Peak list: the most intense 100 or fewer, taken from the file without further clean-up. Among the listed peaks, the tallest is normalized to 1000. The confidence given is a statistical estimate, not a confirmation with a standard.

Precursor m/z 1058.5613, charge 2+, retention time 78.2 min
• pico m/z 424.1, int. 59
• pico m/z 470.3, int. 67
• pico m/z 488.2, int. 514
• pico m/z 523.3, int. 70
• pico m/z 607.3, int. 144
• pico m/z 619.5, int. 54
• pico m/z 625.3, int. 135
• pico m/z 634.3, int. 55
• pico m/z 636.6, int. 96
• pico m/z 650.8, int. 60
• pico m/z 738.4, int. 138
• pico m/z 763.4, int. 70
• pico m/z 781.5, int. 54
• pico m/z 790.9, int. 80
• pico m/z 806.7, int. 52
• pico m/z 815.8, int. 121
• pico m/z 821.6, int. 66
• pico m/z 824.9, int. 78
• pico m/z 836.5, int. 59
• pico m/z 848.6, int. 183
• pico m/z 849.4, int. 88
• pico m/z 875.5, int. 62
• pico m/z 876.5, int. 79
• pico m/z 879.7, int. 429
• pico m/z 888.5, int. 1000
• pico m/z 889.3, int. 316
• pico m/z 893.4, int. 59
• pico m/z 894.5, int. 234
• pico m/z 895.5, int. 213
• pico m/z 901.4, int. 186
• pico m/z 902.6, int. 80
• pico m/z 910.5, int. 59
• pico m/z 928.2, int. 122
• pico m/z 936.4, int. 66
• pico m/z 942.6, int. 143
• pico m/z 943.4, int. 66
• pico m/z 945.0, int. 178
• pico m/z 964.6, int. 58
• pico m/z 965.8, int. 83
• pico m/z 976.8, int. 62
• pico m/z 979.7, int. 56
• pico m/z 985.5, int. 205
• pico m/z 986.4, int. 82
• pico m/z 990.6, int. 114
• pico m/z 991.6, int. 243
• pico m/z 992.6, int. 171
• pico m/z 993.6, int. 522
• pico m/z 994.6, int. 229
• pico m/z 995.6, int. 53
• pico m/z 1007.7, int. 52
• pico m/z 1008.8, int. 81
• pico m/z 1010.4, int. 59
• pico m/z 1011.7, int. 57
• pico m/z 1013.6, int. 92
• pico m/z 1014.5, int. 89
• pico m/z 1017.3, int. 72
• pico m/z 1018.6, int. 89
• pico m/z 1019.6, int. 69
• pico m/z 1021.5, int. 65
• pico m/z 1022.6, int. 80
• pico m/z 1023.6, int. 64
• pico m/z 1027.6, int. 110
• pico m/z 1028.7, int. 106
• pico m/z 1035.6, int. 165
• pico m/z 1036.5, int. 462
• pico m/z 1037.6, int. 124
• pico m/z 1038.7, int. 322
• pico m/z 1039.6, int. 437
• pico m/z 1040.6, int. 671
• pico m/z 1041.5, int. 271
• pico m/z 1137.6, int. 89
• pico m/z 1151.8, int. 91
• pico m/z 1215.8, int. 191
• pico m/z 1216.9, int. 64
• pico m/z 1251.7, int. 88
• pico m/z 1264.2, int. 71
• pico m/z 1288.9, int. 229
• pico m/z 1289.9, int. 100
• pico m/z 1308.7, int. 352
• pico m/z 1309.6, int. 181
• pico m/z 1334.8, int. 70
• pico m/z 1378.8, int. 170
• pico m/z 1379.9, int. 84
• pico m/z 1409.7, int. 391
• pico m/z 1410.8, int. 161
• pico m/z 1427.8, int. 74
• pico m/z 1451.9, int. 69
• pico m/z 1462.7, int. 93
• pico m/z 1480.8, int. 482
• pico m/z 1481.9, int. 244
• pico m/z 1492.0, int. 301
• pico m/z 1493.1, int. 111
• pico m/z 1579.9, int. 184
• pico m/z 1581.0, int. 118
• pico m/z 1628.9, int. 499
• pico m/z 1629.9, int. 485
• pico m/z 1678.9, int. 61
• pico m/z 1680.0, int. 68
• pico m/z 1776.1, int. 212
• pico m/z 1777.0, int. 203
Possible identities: {"LNIPVVATGNVHYLHPEDK": 0.99}
Error: -1.5 ppm; Protein's organism: Thermaerobacillus caldiproteolyticus; Order not shown by the fragments: L1-N2, P16-E17, D18-K19
Explained peaks: 488.2 y4, 625.3 y5, 738.4 y6, 901.4 y7, 1038.7 y8, 1137.6 y9, 1251.7 y10, 1308.7 y11, 1409.7 y12, 1480.8 y13, 1579.9 y14, 1678.9 y15, 1776.1 y16, 888.5 y16^2+, 945.0 y17^2+, 636.6 b6, 979.7 b10, 1215.8 b12, 1378.8 b13, 1492.0 b14, 1628.9 b15, 928.2 b17^2+, 470.3 y4-H2O, 607.3 y5-H2O, 1021.5 y8-NH3, 1462.7 y13-H2O, 879.7 y16-H2O^2+, 619.5 b6-NH3, 848.6 b9-NH3, 849.4 b9-NH3 13C, 902.6 y7 13C, 1216.9 b12 13C, 1309.6 y11 13C, 1379.9 b13 13C, 1410.8 y12 13C, 1481.9 y13 13C, 1493.1 b14 13C, 1581.0 y14 13C, 1629.9 b15 13C, 1680.0 y15 13C, 1777.0 y16 13C

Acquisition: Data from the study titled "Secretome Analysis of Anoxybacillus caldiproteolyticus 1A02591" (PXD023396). Organism of origin: Thermaerobacillus caldiproteolyticus. Recorded for this sample: strain: 1A02591; material: culture supernatant (secretome); medium: casein medium (0.3% casein, 0.2% yeast extract, artificial seawater, pH 7.5); time: 12 h growth at 55°C; extract: TCA/acetone precipitated proteins, trypsin digest; genome: JAEILW000000000. Peptides were generated by digestion with trypsin. Acquisition details: instrument LTQ Orbitrap Elite, fragmentation CID. Fragment tolerance: 0.5 m/z.